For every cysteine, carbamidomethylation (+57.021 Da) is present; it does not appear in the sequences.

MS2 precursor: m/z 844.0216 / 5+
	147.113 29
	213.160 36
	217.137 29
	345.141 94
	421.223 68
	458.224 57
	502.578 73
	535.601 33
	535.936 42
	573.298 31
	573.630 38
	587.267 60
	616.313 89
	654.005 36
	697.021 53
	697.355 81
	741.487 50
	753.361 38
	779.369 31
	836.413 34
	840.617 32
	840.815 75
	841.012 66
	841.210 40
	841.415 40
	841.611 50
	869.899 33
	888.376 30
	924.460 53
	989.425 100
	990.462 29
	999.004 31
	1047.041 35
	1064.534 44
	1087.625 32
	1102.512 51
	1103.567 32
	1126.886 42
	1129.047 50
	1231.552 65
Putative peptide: RREQRDPTVHDDVLELEMDELNRHECMAPLTALVK
P(correct): 90%
From protein: DNA-dependent protein kinase catalytic subunit (PRKDC, P78527)
Position in protein: 2068-2102
Order not shown by the fragments: R1-D6, P7-D12, D19-A28, P29-V34
Fragment annotation:
147.113 y_1
421.223 b_6^2
502.578 b_12^3
535.601 b_13^3
535.936 b_13^3 isotope
573.298 b_14^3
573.630 b_14^3 isotope
616.313 b_15^3
654.005 b_16^3
697.021 b_17^3
697.355 b_17^3 isotope
741.487 y_7
753.361 b_12^2
840.617 precursor-17^5
840.815 precursor-17^5 isotope
841.012 precursor-17^5 2nd isotope
841.210 precursor-17^5 3rd isotope
999.004 y_17^2
1064.534 y_18^2
1129.047 y_19^2

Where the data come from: Sample organism: Homo sapiens. Digested with trypsin. The method of fragmentation was HCD.